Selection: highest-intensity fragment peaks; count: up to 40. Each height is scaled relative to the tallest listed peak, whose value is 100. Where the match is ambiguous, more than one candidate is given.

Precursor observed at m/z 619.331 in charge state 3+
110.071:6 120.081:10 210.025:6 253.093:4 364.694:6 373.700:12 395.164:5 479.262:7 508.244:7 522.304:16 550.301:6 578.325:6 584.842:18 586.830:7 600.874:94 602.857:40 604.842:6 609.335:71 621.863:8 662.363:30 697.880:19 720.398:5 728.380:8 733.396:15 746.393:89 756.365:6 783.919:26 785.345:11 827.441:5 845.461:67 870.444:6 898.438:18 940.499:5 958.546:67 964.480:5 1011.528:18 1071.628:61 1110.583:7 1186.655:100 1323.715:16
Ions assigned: 522.304 is y4 | 609.335 is y5 | 746.393 is y6 | 373.700 is y6^2 | 845.461 is y7 | 958.546 is y8 | 1071.628 is y9 | 1186.655 is y10 | 1323.715 is y11 | 662.363 is y11^2 | 697.880 is y12^2 | 733.396 is y13^2 | 783.919 is y14^2 | 898.438 is b9 | 1011.528 is b10 | 1110.583 is b11 | 728.380 is y6-H2O | 364.694 is y6-H2O^2 | 870.444 is a9 | 253.093 is internal-HD | 395.164 is internal-AAHD | 479.262 is internal-HDLL | 110.071 is imm. H | 120.081 is imm. F
Suggested sequence: AAFTAAHDLLVHSALYR
ID confidence: 99%
PTMs: none | Calculated monoisotopic mass: 1854.9741 Da | Species: Chlamydomonas reinhardtii | Precursor neutral mass: 1854.971 Da | Peptide ends: one end was not made by the enzyme

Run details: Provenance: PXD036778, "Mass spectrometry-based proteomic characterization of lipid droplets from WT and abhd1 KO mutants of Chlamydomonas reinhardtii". The sample analysed here came from Chlamydomonas reinhardtii. The sample: material: isolated lipid droplets; treatment: nitrogen starvation; genotype: wild type. Enzymatic digestion was performed using trypsin. Instrument: Q Exactive HF.